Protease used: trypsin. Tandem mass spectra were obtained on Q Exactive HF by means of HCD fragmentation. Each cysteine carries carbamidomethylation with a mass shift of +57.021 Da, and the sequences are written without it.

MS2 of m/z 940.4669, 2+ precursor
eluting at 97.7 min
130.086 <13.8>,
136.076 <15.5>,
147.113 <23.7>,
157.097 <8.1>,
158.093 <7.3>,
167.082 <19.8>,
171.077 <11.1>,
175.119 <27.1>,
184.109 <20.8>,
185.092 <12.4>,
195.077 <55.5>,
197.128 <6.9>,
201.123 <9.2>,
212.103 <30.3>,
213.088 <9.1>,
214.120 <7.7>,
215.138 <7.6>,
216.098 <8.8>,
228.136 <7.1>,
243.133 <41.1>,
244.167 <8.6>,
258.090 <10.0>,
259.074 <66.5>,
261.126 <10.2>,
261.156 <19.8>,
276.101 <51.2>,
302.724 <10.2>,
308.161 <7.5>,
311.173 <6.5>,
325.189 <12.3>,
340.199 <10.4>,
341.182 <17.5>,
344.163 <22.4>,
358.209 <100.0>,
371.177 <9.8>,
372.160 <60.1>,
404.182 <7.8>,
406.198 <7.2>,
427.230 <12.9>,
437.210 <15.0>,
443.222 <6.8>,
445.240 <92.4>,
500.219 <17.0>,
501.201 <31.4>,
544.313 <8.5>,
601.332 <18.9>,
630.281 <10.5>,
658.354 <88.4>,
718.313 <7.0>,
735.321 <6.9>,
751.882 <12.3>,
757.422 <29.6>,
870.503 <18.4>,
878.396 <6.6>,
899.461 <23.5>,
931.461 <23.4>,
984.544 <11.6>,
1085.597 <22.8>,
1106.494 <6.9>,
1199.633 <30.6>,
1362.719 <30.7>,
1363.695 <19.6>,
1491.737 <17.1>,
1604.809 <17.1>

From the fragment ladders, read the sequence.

The precursor at m/z 940.4669, charge 2+, has a neutral mass of 1878.919 Da.

Beginning at water plus a proton (19.018), read the y ions from the C-terminus:
y1 147.113: +128.095 = K
y2 261.156: +114.043 = N
y3 358.209: +97.053 = P
y4 445.240: +87.031 = S
y5 544.313: +99.073 = V
y6 601.332: +57.019 = G
y7 658.354: +57.022 = G
y8 757.422: +99.068 = V
y9 870.503: +113.081 = L/I
y10 984.544: +114.041 = N
y11 1085.597: +101.053 = T
y12 1199.633: +114.036 = N
y14 1491.737: +292.104 = a gap that could be E + Y
y15 1604.809: +113.072 = L/I
Spacing between the final y ion and MH+: 275.12 = a gap that could be F + Q, or K + M(+15.99)

Sequence with mass gaps: [275.12 Da]L[292.104 Da]NTNLVGGVSPNK. L stands for leucine or isoleucine, which have the same mass.

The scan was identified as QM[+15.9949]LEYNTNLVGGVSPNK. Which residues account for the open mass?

- QM[+15.9949]: calculated 275.094, observed 275.12
- EY: calculated 292.106, observed 292.104
Its calculated mass is 1878.915 Da, and the precursor gives 1878.919.

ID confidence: confident, 99%
Annotated peaks: y1 (147.11), y2 (261.16), y3 (358.21), y4 (445.24), y5 (544.31), y6 (601.33), y7 (658.35), y8 (757.42), y9 (870.50), y10 (984.54), y11 (1085.60), y12 (1199.63), y13 (1362.72), y14 (1491.74), y15 (1604.81), b2 (276.10), y1-NH3 (130.09), y3-H2O (340.20), y3-NH3 (341.18), y4-H2O (427.23), b2-CH4SO (212.10), b2-H2O (258.09), b2-NH3 (259.07), b3-CH4SO (325.19), b3-H2O (371.18), b3-NH3 (372.16), b4-H2O (500.22), b4-NH3 (501.20), b9-NH3 (1106.49), parent-H2O²⁺ (931.46), internal VG (157.10), internal SP-H2O (167.08), internal SP (185.09), internal VGG (214.12), internal LE-CO (215.14), internal NT (216.10), internal NL (228.14), internal LE (243.13), internal M[+15.9949]L (261.13), internal LEY (406.20), internal NTNL (443.22), imm(Y) (136.08)